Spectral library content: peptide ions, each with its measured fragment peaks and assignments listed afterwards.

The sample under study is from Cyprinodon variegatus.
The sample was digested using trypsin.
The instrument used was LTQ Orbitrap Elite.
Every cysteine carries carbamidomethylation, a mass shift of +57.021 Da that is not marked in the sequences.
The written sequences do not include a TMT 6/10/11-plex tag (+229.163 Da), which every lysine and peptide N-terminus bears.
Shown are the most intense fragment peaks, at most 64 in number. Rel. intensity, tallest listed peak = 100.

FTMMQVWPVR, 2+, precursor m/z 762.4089
• 131.386 6
• 158.092 7 y1-NH3
• 169.133 14
• 175.119 27 y1
• 230.170 69 cleaved tag
• 234.297 6
• 238.815 7
• 246.919 6
• 251.248 48
• 253.242 52
• 255.248 100
• 255.261 48
• 257.160 6 y2-NH3
• 257.267 11
• 260.107 13
• 261.269 21
• 285.898 7
• 296.196 6
• 308.399 6
• 317.175 24
• 328.563 6
• 340.706 6
• 349.243 12 a1
• 354.215 26 y3-NH3
• 359.176 7 int(MQV)
• 371.240 17 y3
• 377.238 17 b1
• 400.432 6
• 442.030 6
• 442.211 9
• 445.750 8
• 478.287 13 b2
• 478.533 6
• 492.193 9 int(TMMQ)
• 500.391 7
• 536.338 7
• 540.296 8 y4-NH3
• 557.321 12 y4
• 568.874 6
• 572.905 7
• 573.499 7
• 589.694 7
• 609.326 26 b3
• 629.362 8
• 642.426 9
• 730.716 8
• 740.367 26 b4
• 834.041 9
• 868.425 47 b5
• 869.282 9
• 876.318 10
• 1050.055 10
• 1107.624 10
• 1147.569 12 y9
• 1170.510 12
• 1216.042 10
• 1220.680 10
• 1245.972 11
• 1246.156 15
• 1268.890 10
• 1366.677 13
• 1367.665 32
• 1433.035 12
• 1455.248 15
Conf.: 99%

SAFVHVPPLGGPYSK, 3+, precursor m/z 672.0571
• 110.072 53 Imm-H
• 120.081 5 Imm-F
• 136.076 7 Imm-Y
• 142.893 5
• 183.150 16
• 189.596 5
• 193.441 5
• 202.694 6
• 230.170 61 cleaved tag
• 248.182 10
• 251.248 56
• 253.242 38
• 255.249 73
• 255.261 36
• 257.255 52
• 257.268 18
• 261.269 17
• 292.075 6
• 303.912 5
• 315.260 6
• 317.203 6 b1
• 325.188 6 int(PLGG)
• 343.255 5
• 373.186 5
• 376.276 22 y1
• 386.223 10 b5++
• 388.240 17 b2
• 398.067 5
• 414.781 5
• 419.479 5
• 446.224 5
• 463.311 11 y2
• 470.813 5
• 507.315 9 a3
• 524.307 6 y8++
• 535.308 72 b3
• 606.384 11 a4
• 607.153 6
• 614.441 5
• 616.055 5
• 626.375 6 y3
• 634.377 100 b4
• 723.418 8 y4
• 743.440 8 a5
• 771.437 27 b5
• 780.445 6 y5
• 792.145 5
• 837.467 29 y6
• 839.480 8
• 1020.822 7
• 1027.473 8
• 1047.595 12 y8
• 1108.969 6
• 1135.181 7
• 1139.646 6
• 1144.654 21 y9
• 1204.694 7
• 1286.386 9
• 1336.537 6
• 1341.298 7
• 1419.781 8
• 1433.408 7
• 1706.768 9
• 1930.163 10
Conf.: 99%

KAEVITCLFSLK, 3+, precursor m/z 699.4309
• 119.082 2
• 133.043 5 Imm-C(cam)
• 173.150 2
• 188.160 2
• 207.113 1
• 230.170 23 cleaved tag
• 234.091 2 int(TC-CO)
• 239.154 6
• 246.127 5 int(CL-CO)
• 251.248 31
• 253.242 33
• 255.249 54
• 255.261 32
• 257.255 17
• 257.268 15
• 261.269 9
• 262.086 6 int(TC)
• 274.122 2 int(CL)
• 294.217 3 b1++
• 313.244 2
• 375.171 2 int(ITC)
• 376.276 21 y1
• 393.757 2
• 429.294 2
• 432.312 1
• 441.312 1
• 443.293 5
• 489.360 13 y2
• 528.851 3
• 550.358 1
• 559.432 4 a1
• 576.393 27 y3
• 576.862 2
• 587.429 4 b1
• 604.397 1
• 630.469 5 a2
• 632.391 5
• 658.462 6 b2
• 673.416 2
• 703.467 3
• 723.461 21 y4
• 731.459 3
• 759.514 26 a3
• 787.508 100 b3
• 836.545 7 y5
• 845.535 1
• 858.579 39 a4
• 886.575 55 b4
• 971.660 15 a5
• 996.575 5 y6
• 999.658 36 b5
• 1072.716 5 a6
• 1082.694 20 b6-H2O
• 1097.621 4 y7
• 1098.609 1
• 1100.712 24 b6
• 1169.718 15
• 1214.729 4
• 1232.730 27
• 1242.729 5 b7-H2O
• 1260.727 17 b7
• 1282.813 4
• 1373.817 2 b8
• 1940.152 5
Conf.: 99%

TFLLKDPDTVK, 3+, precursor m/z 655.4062
• 120.081 3 Imm-F
• 173.150 4
• 186.153 3
• 188.160 2
• 213.087 1
• 230.170 37 cleaved tag
• 251.248 51
• 255.248 100
• 255.261 49
• 257.256 24
• 257.268 26
• 261.268 19
• 303.223 3 a1
• 314.136 2 int(PDT)
• 330.271 1
• 331.218 10 b1
• 376.276 11 y1
• 429.091 3
• 450.291 2 a2
• 473.293 2
• 475.344 3 y2
• 478.287 7 b2
• 530.857 1
• 552.879 2
• 560.321 3
• 563.371 3 a3
• 566.856 1
• 576.393 11 y3
• 586.377 1 int(LKD)
• 591.369 9 b3
• 687.424 2 y8++
• 691.416 3 y4
• 695.415 1
• 699.457 2 int(LLKD)
• 704.455 6 b4
• 777.202 1
• 788.471 28 y5
• 796.523 1
• 846.527 2
• 903.492 3 y6
• 904.038 2
• 947.568 3
• 1019.617 7
• 1021.622 13
• 1031.495 1
• 1063.348 2
• 1082.435 1
• 1102.463 2
• 1151.371 1
• 1153.697 1
• 1176.738 29 b6
• 1218.707 2
• 1349.504 2
• 1388.818 7 b8
• 1404.639 2
• 1406.241 2
• 1454.007 2
• 1493.761 2
• 1513.727 2
• 1518.469 2
• 1786.989 2
• 1809.086 18
• 1963.210 5
• 1968.969 2
Conf.: 99%

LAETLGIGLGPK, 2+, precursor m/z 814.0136
• 115.059 6
• 121.825 8
• 125.248 7
• 131.444 7
• 163.605 6
• 173.149 7
• 190.738 6
• 230.170 68 cleaved tag
• 232.822 6
• 244.487 7
• 244.908 6
• 251.247 55
• 251.339 6
• 253.242 66
• 253.958 7
• 254.458 8
• 255.248 100
• 255.261 40
• 257.255 40
• 257.268 20
• 261.269 14
• 269.235 7
• 276.506 7
• 300.607 7
• 310.763 7
• 315.260 9 a1
• 343.255 16 b1
• 346.088 7
• 376.277 8 y1
• 381.388 7
• 384.098 6
• 386.297 12 a2
• 414.291 13 b2
• 429.090 21
• 445.790 62
• 445.929 7
• 468.730 8
• 473.329 14 y2
• 477.403 8
• 530.350 20 y3
• 531.930 10
• 543.332 20 b3
• 550.018 7
• 644.379 23 b4
• 669.685 7
• 675.219 8
• 680.027 9
• 684.433 9
• 684.494 9
• 694.464 9
• 700.456 16 y5
• 755.103 11
• 871.205 10
• 901.882 10
• 927.568 9 b7
• 945.681 10
• 984.580 10 b8
• 1006.649 11
• 1102.752 10
• 1291.485 11
• 1319.239 14
• 1379.267 13
• 1483.124 14
• 1483.764 18
Conf.: 99%

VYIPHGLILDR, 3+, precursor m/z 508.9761
• 110.071 14 Imm-H
• 120.081 6
• 136.076 14 Imm-Y
• 158.093 4 y1-NH3
• 175.119 22 y1
• 195.087 5 int(HG)
• 199.181 2
• 207.124 5 int(PH-CO)
• 230.170 13 cleaved tag
• 235.119 8 int(PH)
• 251.247 6
• 253.242 8
• 255.249 18
• 255.260 6
• 257.255 5
• 257.268 6
• 261.269 5
• 273.120 5 y2-NH3
• 284.197 8 int(GLI)
• 289.199 3
• 290.161 3
• 292.141 3 int(PHG)
• 301.244 9 a1
• 308.172 3 int(HGL)
• 329.239 30 b1
• 386.204 6 y3-NH3
• 403.231 5 y3
• 412.243 5 y7++
• 417.235 3
• 420.253 5 b5++
• 429.089 6
• 433.297 7
• 464.308 10 a2
• 492.302 100 b2
• 516.313 6 y4
• 577.389 12 a3
• 603.337 3
• 604.381 3
• 605.386 53 b3
• 629.396 8 y5
• 640.383 3
• 645.370 3
• 686.420 45 y6
• 692.805 3
• 722.842 3
• 737.434 4
• 748.283 3
• 781.315 3
• 803.297 3
• 819.551 3
• 823.401 3
• 823.477 8 y7
• 896.514 7 b6
• 911.633 4
• 920.524 10 y8
• 930.938 3
• 996.630 4
• 1045.746 3
• 1075.036 3
• 1216.873 4
• 1325.442 4
• 1358.951 4
• 1487.107 4
• 1502.522 4
Conf.: 99%